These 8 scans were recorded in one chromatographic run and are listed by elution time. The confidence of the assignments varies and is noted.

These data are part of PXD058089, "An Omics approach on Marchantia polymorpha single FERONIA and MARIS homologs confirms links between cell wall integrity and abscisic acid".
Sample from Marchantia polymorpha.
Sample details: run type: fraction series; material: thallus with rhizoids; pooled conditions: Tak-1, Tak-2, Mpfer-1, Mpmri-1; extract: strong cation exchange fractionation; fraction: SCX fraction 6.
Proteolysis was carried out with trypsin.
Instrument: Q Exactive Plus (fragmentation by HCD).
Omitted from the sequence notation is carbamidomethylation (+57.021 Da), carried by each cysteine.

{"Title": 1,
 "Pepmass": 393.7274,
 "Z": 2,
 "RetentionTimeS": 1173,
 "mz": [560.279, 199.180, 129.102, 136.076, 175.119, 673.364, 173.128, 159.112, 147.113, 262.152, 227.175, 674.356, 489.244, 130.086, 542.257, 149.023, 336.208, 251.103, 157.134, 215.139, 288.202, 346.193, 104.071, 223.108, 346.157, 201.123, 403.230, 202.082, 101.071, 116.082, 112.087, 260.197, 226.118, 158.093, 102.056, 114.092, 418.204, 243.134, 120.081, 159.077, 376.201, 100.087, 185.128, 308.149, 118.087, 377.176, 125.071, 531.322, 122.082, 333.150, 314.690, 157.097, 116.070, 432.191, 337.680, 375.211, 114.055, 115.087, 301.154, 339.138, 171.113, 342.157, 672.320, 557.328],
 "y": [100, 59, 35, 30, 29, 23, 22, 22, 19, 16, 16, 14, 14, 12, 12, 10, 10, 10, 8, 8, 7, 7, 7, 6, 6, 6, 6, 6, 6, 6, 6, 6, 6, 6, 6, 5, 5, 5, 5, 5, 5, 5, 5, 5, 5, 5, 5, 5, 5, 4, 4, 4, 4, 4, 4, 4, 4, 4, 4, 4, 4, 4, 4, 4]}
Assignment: LLAANER
Probability: 0.85
Next best: anything else - 0.15
Modified residues: none
Explained intensity: 38%
Order taken from the database: N5-E6
Fragment annotation: immonium E (102.056) | immonium R-NH3 (112.087) | y1-NH3 (158.093) | y1 (175.119) | a2 (199.180) | b2 (227.175) | y3 (418.204) | y4 (489.244) | y5 (560.279) | y6 (673.364)

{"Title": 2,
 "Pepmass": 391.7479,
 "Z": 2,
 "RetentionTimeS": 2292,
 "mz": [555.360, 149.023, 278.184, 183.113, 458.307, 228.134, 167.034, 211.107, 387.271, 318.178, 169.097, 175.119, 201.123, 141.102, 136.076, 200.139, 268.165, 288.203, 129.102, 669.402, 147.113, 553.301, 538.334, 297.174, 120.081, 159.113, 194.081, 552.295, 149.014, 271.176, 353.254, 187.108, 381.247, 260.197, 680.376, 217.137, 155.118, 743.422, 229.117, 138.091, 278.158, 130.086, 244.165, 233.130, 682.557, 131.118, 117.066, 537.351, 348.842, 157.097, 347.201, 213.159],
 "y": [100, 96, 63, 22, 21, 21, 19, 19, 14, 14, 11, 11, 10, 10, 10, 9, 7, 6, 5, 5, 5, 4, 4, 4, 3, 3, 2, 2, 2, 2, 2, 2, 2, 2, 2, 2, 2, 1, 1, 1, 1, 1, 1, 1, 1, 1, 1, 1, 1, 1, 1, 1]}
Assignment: LNPAVIR
Probability: 0.95
Modified residues: none
Explained intensity: 57%
Order taken from the database: none
Fragment annotation: PA-CO internal (141.102) | PA internal (169.097) | y1 (175.119) | a2 (200.139) | b2-NH3 (211.107) | VI internal (213.159) | b2 (228.134) | PAV internal (268.165) | y2-NH3 (271.176) | y5^2 (278.184) | y2 (288.203) | PAVI internal (381.247) | y3 (387.271) | y4 (458.307) | y5-NH3 (538.334) | y5 (555.360) | y6 (669.402)

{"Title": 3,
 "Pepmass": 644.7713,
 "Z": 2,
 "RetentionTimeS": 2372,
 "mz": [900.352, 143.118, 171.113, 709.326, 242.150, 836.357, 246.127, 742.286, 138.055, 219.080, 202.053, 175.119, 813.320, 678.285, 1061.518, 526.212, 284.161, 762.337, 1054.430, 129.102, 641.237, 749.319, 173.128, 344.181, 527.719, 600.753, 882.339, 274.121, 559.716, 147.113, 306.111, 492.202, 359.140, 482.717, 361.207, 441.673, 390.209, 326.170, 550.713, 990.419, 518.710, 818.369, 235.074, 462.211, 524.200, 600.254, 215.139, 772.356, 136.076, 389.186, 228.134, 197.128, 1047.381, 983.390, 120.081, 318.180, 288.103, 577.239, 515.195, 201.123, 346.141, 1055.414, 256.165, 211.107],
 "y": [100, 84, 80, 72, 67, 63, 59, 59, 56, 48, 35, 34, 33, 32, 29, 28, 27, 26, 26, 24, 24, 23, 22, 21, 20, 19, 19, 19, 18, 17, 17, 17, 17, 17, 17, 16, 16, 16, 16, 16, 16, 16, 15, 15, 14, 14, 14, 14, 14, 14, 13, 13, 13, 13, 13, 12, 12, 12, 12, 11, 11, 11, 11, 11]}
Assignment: none found

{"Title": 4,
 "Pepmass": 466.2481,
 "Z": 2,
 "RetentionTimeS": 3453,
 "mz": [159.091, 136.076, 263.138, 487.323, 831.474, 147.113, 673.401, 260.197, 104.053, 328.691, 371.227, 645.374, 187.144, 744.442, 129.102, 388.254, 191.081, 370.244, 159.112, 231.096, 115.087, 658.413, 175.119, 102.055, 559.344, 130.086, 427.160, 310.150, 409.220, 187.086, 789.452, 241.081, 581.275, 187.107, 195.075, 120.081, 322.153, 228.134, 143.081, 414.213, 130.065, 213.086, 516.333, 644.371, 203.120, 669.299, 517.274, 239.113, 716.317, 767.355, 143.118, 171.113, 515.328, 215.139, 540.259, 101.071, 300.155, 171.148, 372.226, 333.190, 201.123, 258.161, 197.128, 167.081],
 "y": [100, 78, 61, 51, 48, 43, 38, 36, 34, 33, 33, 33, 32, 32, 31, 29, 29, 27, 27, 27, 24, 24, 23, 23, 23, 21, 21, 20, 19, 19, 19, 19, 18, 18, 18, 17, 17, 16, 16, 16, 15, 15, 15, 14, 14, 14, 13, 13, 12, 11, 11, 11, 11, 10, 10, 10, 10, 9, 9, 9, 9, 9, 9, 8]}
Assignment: EEWVQLK
Probability: 0.95
Modified residues: none
Explained intensity: 37%
Order taken from the database: none
Fragment annotation: immonium Q (101.071) | a1 (102.055) | y1-H2O (129.102) | y1-NH3 (130.086) | y1 (147.113) | immonium W (159.091) | a2 (231.096) | b2-H2O (241.081) | y2 (260.197) | y5-NH3^2 (328.691) | y3-H2O (370.244) | y3-NH3 (371.227) | y3 (388.254) | WVQ internal (414.213) | b3-H2O (427.160) | y4 (487.323) | y5 (673.401)

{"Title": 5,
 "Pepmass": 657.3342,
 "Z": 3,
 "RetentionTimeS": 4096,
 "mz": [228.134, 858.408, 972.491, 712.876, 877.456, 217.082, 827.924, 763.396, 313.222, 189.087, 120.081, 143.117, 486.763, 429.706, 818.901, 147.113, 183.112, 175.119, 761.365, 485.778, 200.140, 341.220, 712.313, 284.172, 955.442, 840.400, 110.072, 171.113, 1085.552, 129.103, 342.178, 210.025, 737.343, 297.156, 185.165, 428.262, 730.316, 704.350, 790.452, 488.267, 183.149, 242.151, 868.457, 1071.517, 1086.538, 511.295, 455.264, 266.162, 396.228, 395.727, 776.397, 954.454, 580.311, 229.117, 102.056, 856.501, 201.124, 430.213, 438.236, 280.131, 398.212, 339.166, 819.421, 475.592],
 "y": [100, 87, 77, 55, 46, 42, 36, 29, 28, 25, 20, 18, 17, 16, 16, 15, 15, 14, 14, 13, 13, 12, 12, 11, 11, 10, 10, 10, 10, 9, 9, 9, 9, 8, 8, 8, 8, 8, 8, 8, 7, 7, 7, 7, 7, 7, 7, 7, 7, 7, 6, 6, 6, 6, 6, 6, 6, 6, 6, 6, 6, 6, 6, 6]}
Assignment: SEVETPLEDDRVPSIQR
Probability: 0.95
Modified residues: none
Explained intensity: 29%
Order taken from the database: S1-E2, P6-E8, R11-Q16
Fragment annotation: immonium E (102.056) | y1 (175.119) | a2 (189.087) | b2 (217.082) | y7^2 (428.262) | y8^2 (485.778) | y12^2 (712.876) | y13^2 (763.396) | y14-NH3^2 (819.421) | y14^2 (827.924) | y15-H2O^2 (868.457) | y15^2 (877.456) | y9 (1085.552)

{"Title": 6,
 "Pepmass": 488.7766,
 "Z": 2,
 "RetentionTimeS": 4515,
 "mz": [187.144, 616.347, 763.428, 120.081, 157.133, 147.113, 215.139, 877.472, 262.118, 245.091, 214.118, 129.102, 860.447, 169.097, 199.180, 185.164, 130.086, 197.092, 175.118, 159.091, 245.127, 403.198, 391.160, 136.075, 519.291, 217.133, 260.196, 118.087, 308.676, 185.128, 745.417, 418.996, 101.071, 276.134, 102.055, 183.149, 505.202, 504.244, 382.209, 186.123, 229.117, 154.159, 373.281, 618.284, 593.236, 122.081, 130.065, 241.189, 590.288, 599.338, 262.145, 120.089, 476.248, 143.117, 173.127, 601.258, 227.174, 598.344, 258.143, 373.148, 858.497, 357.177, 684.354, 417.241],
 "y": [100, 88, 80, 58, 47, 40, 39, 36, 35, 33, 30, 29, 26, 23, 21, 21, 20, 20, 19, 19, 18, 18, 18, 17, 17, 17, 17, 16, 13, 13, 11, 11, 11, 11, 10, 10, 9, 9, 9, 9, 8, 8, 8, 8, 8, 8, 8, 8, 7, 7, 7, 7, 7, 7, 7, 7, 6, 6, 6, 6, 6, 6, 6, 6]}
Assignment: VNFQDIIK
Probability: 0.85
Next best: anything else - 0.15
Modified residues: none
Explained intensity: 36%
Order taken from the database: F3-D5
Fragment annotation: immonium Q (101.071) | immonium F (120.081) | y1-H2O (129.102) | y1-NH3 (130.086) | y1 (147.113) | a2 (186.123) | b2-NH3 (197.092) | b2 (214.118) | y2 (260.196) | QDI internal (357.177) | y3 (373.281) | FQD internal (391.160) | FQDI internal (504.244) | NFQD internal (505.202) | y5-NH3 (599.338) | y6-H2O (745.417) | y6 (763.428) | y7-NH3 (860.447) | y7 (877.472)

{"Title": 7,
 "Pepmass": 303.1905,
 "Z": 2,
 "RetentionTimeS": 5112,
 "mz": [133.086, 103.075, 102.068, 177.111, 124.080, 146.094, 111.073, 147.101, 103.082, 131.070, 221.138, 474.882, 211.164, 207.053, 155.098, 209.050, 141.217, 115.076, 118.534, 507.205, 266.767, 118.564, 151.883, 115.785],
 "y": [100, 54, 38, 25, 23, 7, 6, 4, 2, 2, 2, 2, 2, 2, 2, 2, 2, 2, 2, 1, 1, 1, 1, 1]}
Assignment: unknown

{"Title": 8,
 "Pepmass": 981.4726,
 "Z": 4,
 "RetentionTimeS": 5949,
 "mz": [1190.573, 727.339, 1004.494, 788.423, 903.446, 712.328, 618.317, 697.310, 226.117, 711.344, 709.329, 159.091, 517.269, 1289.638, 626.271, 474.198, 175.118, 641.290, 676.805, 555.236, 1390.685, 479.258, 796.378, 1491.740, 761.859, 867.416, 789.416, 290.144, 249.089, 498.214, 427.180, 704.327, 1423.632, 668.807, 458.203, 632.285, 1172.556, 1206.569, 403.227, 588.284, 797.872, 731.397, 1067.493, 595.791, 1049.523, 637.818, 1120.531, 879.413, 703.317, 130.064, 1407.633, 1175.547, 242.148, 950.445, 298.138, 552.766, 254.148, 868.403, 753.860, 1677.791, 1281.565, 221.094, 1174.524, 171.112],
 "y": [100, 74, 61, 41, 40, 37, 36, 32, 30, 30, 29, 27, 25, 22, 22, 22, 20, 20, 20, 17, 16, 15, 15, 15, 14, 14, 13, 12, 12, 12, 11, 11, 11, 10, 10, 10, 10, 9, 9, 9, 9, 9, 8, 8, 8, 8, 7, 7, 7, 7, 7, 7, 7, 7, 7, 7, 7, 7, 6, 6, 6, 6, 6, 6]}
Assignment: none found